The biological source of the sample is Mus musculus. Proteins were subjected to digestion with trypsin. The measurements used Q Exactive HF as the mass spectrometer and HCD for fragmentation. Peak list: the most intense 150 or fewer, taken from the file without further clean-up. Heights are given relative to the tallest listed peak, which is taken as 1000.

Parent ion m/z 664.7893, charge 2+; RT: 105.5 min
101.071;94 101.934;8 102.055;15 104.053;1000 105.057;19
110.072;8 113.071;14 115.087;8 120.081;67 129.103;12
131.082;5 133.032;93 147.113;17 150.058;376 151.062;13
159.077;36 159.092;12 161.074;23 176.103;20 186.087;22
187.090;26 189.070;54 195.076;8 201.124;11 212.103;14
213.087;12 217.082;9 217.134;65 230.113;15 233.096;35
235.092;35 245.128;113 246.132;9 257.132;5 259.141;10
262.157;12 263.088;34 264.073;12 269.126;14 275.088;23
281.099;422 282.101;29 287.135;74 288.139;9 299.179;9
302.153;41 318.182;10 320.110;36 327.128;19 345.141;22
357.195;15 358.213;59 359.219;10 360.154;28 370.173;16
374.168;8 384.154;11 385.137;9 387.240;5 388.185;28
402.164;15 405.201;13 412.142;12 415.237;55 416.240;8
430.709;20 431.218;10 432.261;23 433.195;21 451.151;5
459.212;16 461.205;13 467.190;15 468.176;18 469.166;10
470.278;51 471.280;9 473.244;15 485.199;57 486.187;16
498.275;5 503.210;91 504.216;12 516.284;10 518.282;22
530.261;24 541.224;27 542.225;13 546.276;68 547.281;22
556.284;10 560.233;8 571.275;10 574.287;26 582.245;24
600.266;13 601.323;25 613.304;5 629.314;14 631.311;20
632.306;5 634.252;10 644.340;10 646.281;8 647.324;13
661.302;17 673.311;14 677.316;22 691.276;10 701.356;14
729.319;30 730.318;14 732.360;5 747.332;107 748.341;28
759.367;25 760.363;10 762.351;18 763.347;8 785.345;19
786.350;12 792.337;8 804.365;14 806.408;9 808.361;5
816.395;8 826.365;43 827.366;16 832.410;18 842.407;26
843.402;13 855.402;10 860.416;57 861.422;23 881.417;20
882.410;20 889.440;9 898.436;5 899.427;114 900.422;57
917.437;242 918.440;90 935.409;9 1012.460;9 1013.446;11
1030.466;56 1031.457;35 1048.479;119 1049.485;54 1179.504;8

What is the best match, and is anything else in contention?
TGQTDPFLGMMM (99%)

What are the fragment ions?
104.05 M immonium
281.10 y2
150.06 y1
917.44 b9
1048.48 b10
899.43 b9-H2O
245.13 int. PF
747.33 b7
101.07 Q immonium
503.21 b5
918.44 b9 13C
287.14 b3
546.28 int. PFLGM
120.08 F immonium
217.13 int. PF-CO
358.21 int. PFL
900.42 b9-H2O 13C
485.20 b5-H2O
860.42 b8
1030.47 b10-H2O
415.24 int. PFLG
1049.49 b10 13C
189.07 int. GM
826.37 y7
302.15 int. LGM
159.08 b2
320.11 int. GMM
1031.46 b10-NH3
263.09 y2-H2O
729.32 y6
282.10 y2 13C
388.19 b4
748.34 b7 13C
360.15 int. DPF
842.41 b8-H2O
582.25 y5
861.42 b8 13C
161.07 int. GM-CO
677.32 int. PFLGMM
345.14 int. QTD
186.09 int. GQ
547.28 int. PFLGM 13C
433.20 int. LGMM
105.06 M immonium 13C
327.13 int. QTD-H2O
370.17 b4-H2O
827.37 y7 13C
486.19 b5-NH3
230.11 int. QT
473.24 int. DPFL
402.16 int. GQTD
269.13 b3-H2O
730.32 y6 13C
212.10 int. QT-H2O
461.21 int. TDPF
151.06 y1 13C
600.27 b6
213.09 int. DP
504.22 b5 13C
412.14 y3
359.22 int. PFL 13C
469.17 y4
259.14 a3
318.18 int. FLG
288.14 b3 13C
889.44 a9
217.08 int. TD
246.13 int. PF 13C
416.24 int. PFLG 13C
131.08 a2
451.15 y4-H2O

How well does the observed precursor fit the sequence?
With a calculated m/z of 664.7878, the error comes to +2.2 ppm.

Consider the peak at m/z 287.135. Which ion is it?
m/z 287.135, ion b3, the first 3 residues (TGQ), charge 1+.